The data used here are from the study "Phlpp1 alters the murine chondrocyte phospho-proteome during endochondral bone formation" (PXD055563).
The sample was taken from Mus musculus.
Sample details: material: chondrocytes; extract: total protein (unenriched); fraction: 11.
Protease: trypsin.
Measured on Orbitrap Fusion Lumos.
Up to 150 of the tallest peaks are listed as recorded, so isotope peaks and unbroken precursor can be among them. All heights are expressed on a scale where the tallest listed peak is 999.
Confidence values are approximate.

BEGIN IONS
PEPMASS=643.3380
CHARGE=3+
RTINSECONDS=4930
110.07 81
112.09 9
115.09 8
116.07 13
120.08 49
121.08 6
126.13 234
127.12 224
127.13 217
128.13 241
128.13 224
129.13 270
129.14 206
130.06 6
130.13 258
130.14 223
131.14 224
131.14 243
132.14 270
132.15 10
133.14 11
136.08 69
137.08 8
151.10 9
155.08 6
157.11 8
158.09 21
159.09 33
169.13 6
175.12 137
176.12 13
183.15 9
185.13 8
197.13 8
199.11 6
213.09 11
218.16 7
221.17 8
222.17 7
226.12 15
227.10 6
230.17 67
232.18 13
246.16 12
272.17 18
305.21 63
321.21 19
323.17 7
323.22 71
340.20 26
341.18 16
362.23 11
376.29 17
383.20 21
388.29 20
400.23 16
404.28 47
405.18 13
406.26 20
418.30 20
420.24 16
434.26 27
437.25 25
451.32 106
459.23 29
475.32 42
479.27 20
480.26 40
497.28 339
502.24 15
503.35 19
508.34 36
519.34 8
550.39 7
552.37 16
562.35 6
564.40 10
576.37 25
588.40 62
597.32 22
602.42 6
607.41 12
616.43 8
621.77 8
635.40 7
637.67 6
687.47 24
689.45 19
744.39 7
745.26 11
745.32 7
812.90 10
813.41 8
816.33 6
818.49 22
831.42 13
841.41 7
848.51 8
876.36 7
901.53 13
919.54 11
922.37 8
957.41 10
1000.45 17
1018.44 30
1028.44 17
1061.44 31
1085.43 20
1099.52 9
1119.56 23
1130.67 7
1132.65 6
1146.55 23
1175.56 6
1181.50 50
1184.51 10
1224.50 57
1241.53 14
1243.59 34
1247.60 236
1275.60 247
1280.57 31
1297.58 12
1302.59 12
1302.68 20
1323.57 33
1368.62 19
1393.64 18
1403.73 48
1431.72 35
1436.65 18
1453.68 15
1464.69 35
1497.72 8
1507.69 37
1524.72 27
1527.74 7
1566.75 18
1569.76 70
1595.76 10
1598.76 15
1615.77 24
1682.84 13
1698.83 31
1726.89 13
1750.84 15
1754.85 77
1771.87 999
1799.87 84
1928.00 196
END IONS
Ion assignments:
m/z 112.09: imm(R-NH3)
m/z 126.13: tag reporter
m/z 127.12: tag reporter
m/z 127.13: tag reporter
m/z 128.13: tag reporter
m/z 128.13: tag reporter
m/z 129.13: tag reporter
m/z 129.14: tag reporter
m/z 130.13: tag reporter
m/z 130.14: tag reporter
m/z 131.14: tag reporter
m/z 131.14: tag reporter
m/z 132.14: tag reporter
m/z 132.15: tag reporter
m/z 133.14: tag reporter
m/z 136.08: imm(Y)
m/z 137.08: imm(Y) isotope
m/z 157.11: y1-H2O
m/z 158.09: y1-NH3
m/z 175.12: y1
m/z 176.12: y1 isotope
m/z 226.12: internal PGA
m/z 246.16: y2
m/z 305.21: whole tag
m/z 323.17: internal PPGA
m/z 376.29: a1
m/z 383.20: y4-NH3
m/z 400.23: y4
m/z 404.28: b1
m/z 475.32: b2
m/z 480.26: y5-NH3
m/z 497.28: y5
m/z 588.40: b3
m/z 637.67: p-NH3³⁺
m/z 687.47: b4
m/z 745.32: y7-NH3
m/z 876.36: y8-NH3
m/z 1061.44: y10-NH3
m/z 1224.50: y11-NH3
m/z 1241.53: y11
m/z 1323.57: y12-NH3
m/z 1403.73: a10
m/z 1431.72: b10
m/z 1436.65: y13-NH3
m/z 1453.68: y13
m/z 1507.69: y14-NH3
m/z 1524.72: y14
m/z 1682.84: b13
m/z 1928.00: p
Top hit: [TMTpro]-VALVYGQMNEPPGAR and a sodium ion in place of a proton (+21.982 Da), position not fixed by the fragments
Confidence: very likely
Source protein: ATP synthase F(1) complex catalytic subunit beta, mitochondrial (Atp5f1b, P56480)
Organism: Mus musculus
Neutral mass: 1926.992 Da